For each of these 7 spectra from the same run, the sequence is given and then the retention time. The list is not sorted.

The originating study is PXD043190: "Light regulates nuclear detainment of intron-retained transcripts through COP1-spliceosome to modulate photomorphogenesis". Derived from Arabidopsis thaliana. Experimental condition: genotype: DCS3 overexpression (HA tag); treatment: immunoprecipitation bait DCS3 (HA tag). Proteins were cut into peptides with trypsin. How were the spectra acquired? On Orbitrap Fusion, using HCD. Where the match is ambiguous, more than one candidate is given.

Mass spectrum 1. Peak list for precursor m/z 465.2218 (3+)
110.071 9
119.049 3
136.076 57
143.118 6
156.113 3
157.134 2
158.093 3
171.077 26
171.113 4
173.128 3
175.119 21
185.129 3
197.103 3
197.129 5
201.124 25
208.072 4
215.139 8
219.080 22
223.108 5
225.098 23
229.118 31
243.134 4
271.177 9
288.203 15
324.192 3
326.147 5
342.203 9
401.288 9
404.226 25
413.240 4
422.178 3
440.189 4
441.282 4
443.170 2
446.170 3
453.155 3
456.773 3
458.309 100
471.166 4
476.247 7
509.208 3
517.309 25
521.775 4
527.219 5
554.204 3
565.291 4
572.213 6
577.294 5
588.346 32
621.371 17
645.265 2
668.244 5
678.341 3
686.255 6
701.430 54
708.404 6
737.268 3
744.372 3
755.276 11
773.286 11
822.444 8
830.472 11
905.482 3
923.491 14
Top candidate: DMSHTNSYGLIR
Posterior probability: 99%
Annotation: 110.071 (immonium H); 136.076 (immonium Y); 143.118 (internal-GL-28); 158.093 (y1-17); 171.113 (internal-GL); 175.119 (y1); 197.103 (internal-SH-28); 219.080 (a2); 225.098 (internal-SH); 271.177 (y2-17); 288.203 (y2); 326.147 (internal-SHT); 401.288 (y3); 440.189 (internal-SHTN); 441.282 (y4-17); 443.170 (a4); 453.155 (b4-18); 458.309 (y4); 471.166 (b4); 521.775 (y9-18^2); 554.204 (b5-18); 565.291 (y10-18^2); 572.213 (b5); 621.371 (y5); 668.244 (b6-18); 686.255 (b6); 708.404 (y6); 755.276 (b7-18); 773.286 (b7); 822.444 (y7); 905.482 (y8-18); 923.491 (y8)
RT: 46.6 min

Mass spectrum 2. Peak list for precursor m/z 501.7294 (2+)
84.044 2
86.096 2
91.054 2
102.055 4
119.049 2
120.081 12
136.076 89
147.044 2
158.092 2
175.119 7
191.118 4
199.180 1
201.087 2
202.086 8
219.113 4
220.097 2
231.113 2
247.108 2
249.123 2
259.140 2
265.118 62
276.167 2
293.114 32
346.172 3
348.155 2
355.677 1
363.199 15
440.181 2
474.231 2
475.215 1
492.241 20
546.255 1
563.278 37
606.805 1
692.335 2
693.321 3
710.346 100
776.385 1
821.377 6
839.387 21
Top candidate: YEFAESTR
Posterior probability: 99%
Annotation: 84.044 (immonium E-18); 102.055 (immonium E); 120.081 (immonium F); 136.076 (immonium Y); 158.092 (y1-17); 175.119 (y1); 191.118 (internal-FA-28); 201.087 (internal-AE); 219.113 (internal-FA); 259.140 (y2-17); 265.118 (a2); 276.167 (y2); 293.114 (b2); 346.172 (y3-17); 348.155 (internal-EFA); 355.677 (y6^2); 363.199 (y3); 440.181 (b3); 474.231 (y4-18); 475.215 (y4-17); 492.241 (y4); 546.255 (y5-17); 563.278 (y5); 692.335 (y6-18); 693.321 (y6-17); 710.346 (y6); 821.377 (y7-18); 839.387 (y7)
RT: 31.3 min

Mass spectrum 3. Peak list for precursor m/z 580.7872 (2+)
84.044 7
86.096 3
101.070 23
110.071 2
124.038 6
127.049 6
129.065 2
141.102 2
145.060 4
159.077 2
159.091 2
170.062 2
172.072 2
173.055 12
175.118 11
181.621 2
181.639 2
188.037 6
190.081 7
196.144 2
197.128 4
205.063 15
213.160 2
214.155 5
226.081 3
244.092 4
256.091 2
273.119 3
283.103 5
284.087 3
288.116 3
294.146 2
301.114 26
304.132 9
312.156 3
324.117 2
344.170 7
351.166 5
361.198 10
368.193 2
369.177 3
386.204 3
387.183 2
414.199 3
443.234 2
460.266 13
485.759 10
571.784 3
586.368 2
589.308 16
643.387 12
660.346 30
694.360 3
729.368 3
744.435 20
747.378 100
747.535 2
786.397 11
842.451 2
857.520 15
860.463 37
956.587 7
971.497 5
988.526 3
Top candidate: GDQLSAEVWR
Posterior probability: 99%
Annotation: 84.044 (immonium E-18); 86.096 (immonium L/I); 101.070 (immonium Q); 145.060 (a2); 159.077 (internal-SA); 159.091 (immonium W); 173.055 (b2); 175.118 (y1); 244.092 (internal-DQ); 273.119 (a3); 283.103 (b3-18); 284.087 (b3-17); 288.116 (internal-SAE); 301.114 (b3); 344.170 (y2-17); 361.198 (y2); 386.204 (a4); 414.199 (b4); 460.266 (y3); 485.759 (y8-18^2); 571.784 (parent-18^2); 589.308 (y4); 660.346 (y5); 729.368 (y6-18); 747.378 (y6); 842.451 (y7-18); 860.463 (y7); 971.497 (y8-17); 988.526 (y8)
RT: 59.3 min

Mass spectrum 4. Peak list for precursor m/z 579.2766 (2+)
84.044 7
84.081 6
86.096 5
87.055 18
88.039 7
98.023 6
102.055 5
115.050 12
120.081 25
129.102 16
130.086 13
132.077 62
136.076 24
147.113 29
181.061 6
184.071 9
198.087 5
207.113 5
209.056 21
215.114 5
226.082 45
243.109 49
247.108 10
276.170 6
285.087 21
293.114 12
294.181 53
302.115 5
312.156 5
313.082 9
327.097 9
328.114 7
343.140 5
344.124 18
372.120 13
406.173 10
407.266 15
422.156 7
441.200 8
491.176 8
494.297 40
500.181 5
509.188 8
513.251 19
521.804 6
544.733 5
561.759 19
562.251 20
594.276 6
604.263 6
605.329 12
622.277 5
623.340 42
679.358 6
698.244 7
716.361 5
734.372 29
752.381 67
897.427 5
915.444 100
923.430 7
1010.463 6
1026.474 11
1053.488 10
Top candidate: NQYEESLFK
Posterior probability: 99%
Annotation: 84.044 (immonium E-18); 84.081 (immonium K-17); 86.096 (immonium L/I); 87.055 (a1); 102.055 (immonium E); 120.081 (immonium F); 129.102 (y1-18); 130.086 (y1-17); 136.076 (immonium Y); 147.113 (y1); 215.114 (a2); 226.082 (b2-17); 243.109 (b2); 276.170 (y2-18); 293.114 (internal-YE); 294.181 (y2); 406.173 (b3); 407.266 (y3); 422.156 (internal-YEE); 494.297 (y4); 509.188 (internal-YEES); 513.251 (y8-18^2); 605.329 (y5-18); 623.340 (y5); 734.372 (y6-18); 752.381 (y6); 897.427 (y7-18); 915.444 (y7); 1026.474 (y8-17)
RT: 53.4 min

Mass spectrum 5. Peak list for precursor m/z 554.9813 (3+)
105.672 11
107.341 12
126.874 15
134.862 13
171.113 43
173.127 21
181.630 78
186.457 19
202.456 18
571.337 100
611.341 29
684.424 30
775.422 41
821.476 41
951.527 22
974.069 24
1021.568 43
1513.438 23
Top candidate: LGASLSIAEHIPWLR
Posterior probability: 99%
Annotation: 171.113 (b2); 571.337 (y4); 611.341 (y10^2); 684.424 (y5); 775.422 (y14^2); 821.476 (y6); 1021.568 (y8)
RT: 103.8 min

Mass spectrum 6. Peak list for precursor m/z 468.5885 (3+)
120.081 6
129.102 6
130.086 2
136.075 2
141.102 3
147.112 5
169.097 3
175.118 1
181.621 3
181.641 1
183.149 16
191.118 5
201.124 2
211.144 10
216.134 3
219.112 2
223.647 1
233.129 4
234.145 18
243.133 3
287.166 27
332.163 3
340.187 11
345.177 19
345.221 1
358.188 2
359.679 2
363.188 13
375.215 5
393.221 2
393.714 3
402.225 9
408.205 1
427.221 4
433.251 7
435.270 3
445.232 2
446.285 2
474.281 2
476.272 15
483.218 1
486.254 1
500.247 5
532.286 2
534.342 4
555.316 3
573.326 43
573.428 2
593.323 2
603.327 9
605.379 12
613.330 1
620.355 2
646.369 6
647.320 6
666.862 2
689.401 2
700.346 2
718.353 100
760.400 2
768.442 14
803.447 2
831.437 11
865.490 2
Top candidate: AFRVEDLPIESK
Posterior probability: 99%
Annotation: 120.081 (immonium F); 129.102 (y1-18); 130.086 (y1-17); 147.112 (y1); 183.149 (internal-LP-28); 191.118 (a2); 211.144 (internal-LP); 216.134 (y2-18); 219.112 (b2); 234.145 (y2); 243.133 (internal-IE); 287.166 (y5^2); 340.187 (internal-PIE); 345.177 (y3-18); 358.188 (b3-17); 359.679 (b6^2); 363.188 (y3); 375.215 (b3); 427.221 (internal-PIES); 446.285 (a4); 474.281 (b4); 476.272 (y4); 500.247 (internal-RVED); 532.286 (internal-FRVE); 555.316 (y5-18); 573.326 (y5); 593.323 (y10^2); 603.327 (b5); 666.862 (y11^2); 700.346 (b6-18); 718.353 (b6); 831.437 (b7)
RT: 66.6 min

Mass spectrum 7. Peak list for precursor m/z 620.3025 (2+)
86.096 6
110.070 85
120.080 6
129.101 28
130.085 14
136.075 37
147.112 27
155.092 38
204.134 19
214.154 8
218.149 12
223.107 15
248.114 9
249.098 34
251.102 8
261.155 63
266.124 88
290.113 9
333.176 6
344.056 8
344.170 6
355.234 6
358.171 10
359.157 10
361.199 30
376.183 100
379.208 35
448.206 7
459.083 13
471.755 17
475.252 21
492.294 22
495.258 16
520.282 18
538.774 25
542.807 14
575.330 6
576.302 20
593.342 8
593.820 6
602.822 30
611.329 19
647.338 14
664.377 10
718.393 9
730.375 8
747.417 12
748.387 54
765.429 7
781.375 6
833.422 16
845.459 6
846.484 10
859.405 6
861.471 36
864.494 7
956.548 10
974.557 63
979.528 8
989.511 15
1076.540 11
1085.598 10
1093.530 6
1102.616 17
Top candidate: YSGVDHSYLAK
Posterior probability: 99%
Annotation: 86.096 (immonium L/I); 110.070 (immonium H); 129.101 (y1-18); 130.085 (y1-17); 136.075 (immonium Y); 147.112 (y1); 218.149 (y2); 223.107 (a2); 251.102 (b2); 290.113 (b3-18); 359.157 (internal-SGVD); 495.258 (y9^2); 538.774 (y10^2); 718.393 (y6); 833.422 (y7); 989.511 (y9); 1076.540 (y10)
RT: 29.8 min